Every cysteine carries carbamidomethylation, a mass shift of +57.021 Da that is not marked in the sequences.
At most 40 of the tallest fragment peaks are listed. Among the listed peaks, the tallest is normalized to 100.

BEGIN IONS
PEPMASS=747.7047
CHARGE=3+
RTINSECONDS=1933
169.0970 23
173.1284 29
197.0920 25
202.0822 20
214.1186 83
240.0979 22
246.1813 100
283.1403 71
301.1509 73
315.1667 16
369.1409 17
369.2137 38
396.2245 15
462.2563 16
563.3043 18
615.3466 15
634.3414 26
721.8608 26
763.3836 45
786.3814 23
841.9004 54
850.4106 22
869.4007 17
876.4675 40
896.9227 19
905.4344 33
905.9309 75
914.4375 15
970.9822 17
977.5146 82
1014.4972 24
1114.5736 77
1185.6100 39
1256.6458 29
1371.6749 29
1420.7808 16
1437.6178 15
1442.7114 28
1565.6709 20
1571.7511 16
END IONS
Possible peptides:
1) VNSLQQEADAAHTIEATTDVK (prob. 0.99)
Mods: none | Calculated mass: 2240.0921 Da | Precursor error: +0.1 ppm | Matched intensity: 83% | Cleavages seen: 17 of 20 | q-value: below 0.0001 | Protein: 6-phosphogluconate dehydrogenase, decarboxylating (Fjoh_4799, A5FAH3) | Residues: 39-59 | Protein's organism: Flavobacterium johnsoniae | Neutral mass: 2240.092 Da | Residues the ladder does not order: V1-N2, T18-D19, V20-K21
Marked peaks: 197.0920 b2-NH3 | 202.0822 int. NS | 214.1186 b2 | 246.1813 y2 | 283.1403 b3-H2O | 301.1509 b3 | 315.1667 int. NSL | 396.2245 b4-H2O | 462.2563 y4 | 563.3043 y5 | 634.3414 y6 | 721.8608 y14^2 | 763.3836 y7 | 786.3814 y15^2 | 841.9004 y16-NH3^2 | 850.4106 y16^2 | 876.4675 y8 | 905.4344 y17-H2O^2 | 905.9309 y17-NH3^2 | 914.4375 y17^2 | 970.9822 y18^2 | 977.5146 y9 | 1014.4972 y19^2 | 1114.5736 y10 | 1185.6100 y11 | 1256.6458 y12 | 1371.6749 y13 | 1442.7114 y14 | 1571.7511 y15

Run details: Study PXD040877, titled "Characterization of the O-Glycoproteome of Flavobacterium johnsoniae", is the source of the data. Taxonomy: Flavobacterium johnsoniae UW101. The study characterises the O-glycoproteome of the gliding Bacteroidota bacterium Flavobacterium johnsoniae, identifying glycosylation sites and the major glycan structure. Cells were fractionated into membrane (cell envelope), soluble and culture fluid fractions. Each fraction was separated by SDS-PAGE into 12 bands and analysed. Conditions of this sample: strain: UW101; extract: SDS-PAGE gel bands, trypsin digest. Digestion protease: trypsin. Analysis was carried out on Orbitrap Fusion Lumos.